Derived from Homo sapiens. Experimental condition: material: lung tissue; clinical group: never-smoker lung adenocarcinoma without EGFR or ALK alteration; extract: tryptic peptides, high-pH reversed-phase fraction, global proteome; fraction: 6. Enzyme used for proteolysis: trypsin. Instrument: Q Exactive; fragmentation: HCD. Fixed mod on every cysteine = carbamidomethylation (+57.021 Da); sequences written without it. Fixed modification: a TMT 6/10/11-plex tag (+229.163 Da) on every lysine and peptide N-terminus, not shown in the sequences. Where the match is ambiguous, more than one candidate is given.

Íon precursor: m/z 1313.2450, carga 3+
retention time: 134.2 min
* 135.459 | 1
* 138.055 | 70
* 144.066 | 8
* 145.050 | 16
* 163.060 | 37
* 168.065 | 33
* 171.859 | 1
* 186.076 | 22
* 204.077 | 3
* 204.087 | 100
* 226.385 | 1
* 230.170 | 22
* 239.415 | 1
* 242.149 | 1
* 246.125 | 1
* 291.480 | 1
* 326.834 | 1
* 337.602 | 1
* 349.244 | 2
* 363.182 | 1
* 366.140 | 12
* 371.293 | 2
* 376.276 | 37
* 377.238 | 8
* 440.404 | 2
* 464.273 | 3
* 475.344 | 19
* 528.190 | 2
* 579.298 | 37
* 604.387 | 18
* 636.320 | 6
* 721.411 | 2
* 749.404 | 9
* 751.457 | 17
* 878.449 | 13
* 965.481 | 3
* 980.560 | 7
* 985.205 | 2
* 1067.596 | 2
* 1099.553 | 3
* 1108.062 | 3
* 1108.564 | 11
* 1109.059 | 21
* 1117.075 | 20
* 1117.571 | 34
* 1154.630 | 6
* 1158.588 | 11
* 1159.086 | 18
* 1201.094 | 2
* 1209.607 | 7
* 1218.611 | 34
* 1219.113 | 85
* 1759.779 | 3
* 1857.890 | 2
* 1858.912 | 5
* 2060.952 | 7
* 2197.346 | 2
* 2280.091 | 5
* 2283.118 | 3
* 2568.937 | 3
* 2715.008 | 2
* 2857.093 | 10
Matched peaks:
376.28  y1
475.34  y2
604.39  y3
751.46  y4
980.56  y6
1067.60  y7
1154.63  y8
377.24  b1
464.27  b2
579.30  b3
636.32  b4
749.40  b5
878.45  b6
965.48  b7
1857.89  b15
349.24  a1
721.41  a5
138.06  ox HexNAc fragment
144.07  ox HexNAc fragment
168.07  ox HexNAc-2H2O
186.08  ox HexNAc-H2O
204.09  ox HexNAc
366.14  ox HexHexNAc
528.19  ox Hex2HexNAc
1117.08  Y0^2
1218.61  Y1^2
230.17  tag ion
1117.57  Y0^2 13C
1219.11  Y1^2 13C
Best hit: FSDGLESN[+1702.5813]SSTQFEVK with an M+2 precursor (probable, 90%)
Mods: an N-glycan of composition HexNAc2Hex8 on N8
Calculated mass: 3934.7129 Da
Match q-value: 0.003
Neutral mass: 3936.713 Da (M+2 peak)
Stretches of unproven order: T11-Q12